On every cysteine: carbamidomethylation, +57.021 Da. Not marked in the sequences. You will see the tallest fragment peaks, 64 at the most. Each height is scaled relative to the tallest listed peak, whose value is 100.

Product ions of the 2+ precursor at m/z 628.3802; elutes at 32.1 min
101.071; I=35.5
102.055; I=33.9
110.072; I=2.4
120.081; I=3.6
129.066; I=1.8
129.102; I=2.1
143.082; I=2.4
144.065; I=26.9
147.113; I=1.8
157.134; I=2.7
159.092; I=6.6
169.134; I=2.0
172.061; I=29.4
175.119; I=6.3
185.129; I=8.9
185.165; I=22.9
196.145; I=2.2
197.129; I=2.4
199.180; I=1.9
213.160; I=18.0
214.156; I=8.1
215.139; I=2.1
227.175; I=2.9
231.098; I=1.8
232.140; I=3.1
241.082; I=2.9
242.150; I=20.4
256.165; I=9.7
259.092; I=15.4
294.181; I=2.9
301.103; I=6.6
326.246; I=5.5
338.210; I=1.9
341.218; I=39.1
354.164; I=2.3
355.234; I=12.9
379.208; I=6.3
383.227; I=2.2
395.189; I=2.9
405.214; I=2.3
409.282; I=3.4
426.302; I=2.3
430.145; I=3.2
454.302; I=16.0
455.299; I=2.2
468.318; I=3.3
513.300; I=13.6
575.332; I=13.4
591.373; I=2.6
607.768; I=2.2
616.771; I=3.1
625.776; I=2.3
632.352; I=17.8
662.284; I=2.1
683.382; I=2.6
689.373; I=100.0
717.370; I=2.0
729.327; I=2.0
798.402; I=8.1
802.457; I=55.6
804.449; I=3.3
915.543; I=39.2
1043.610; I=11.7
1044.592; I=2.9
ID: VLQLLGGPVFGR
Estimated probability: 0.99
Not ruled out: none
Elemental formula: C59H98N16O14
Calculated monoisotopic mass: 1254.7448 Da
Precursor error: +0.8 ppm
Explained intensity: 65%
Source protein: Solute carrier family 67 member A1 (SLC67A1, Q96BI1)
Protein positions: 70-81
Species: Homo sapiens
Measured neutral mass: 1254.746 Da
Order taken from the database: V1-L2, P8-V9
Annotation: immonium Q 101.071 | immonium F 120.081 | PV-CO internal 169.134 | y_1 175.119 | a_2 185.165 | PV internal 197.129 | LL-CO internal 199.180 | b_2 213.160 | LQ-CO internal 214.156 | LL internal 227.175 | y_2 232.140 | LQ internal 242.150 | b_3 341.218 | LQL internal 355.234 | y_3 379.208 | b_4 454.302 | LQLL internal 468.318 | y_5 575.332 | y_6 632.352 | y_7 689.373 | y_8 802.457 | y_9 915.543 | y_10 1043.610

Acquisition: Material from Homo sapiens was analysed. Sample conditions: run type: fraction series; strain: Hep3B; material: cells; health: hepatocellular carcinoma; method: Q Exactive, data-dependent LC-MS/MS; fraction: fraction 24. The fragments were produced by HCD.